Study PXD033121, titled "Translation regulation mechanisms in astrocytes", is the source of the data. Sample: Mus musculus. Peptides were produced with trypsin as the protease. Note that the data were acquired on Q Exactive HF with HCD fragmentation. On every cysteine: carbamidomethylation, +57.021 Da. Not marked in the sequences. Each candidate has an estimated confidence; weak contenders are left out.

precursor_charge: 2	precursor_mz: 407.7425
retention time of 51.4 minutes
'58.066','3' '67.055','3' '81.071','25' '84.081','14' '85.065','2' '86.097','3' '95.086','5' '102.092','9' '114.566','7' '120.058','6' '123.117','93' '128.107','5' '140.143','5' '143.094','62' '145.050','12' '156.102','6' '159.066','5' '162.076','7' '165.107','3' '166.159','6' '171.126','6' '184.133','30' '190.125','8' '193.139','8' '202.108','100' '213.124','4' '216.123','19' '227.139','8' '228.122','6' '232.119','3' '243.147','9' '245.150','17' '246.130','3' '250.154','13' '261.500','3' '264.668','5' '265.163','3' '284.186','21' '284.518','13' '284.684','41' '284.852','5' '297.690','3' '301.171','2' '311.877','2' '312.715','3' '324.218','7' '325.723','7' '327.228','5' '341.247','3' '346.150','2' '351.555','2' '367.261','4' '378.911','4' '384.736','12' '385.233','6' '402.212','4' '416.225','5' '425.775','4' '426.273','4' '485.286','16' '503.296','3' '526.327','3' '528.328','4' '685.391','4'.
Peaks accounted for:
86.097	L/I immonium
128.107	a1
156.102	b1
213.124	b2
243.147	y4-H2O 2+
485.286	y4-H2O
503.296	y4
526.327	b5
Shortlist:
* (ac)-IGVITNR (30%)
* anything else (70%)
Measured neutral mass: 813.470 Da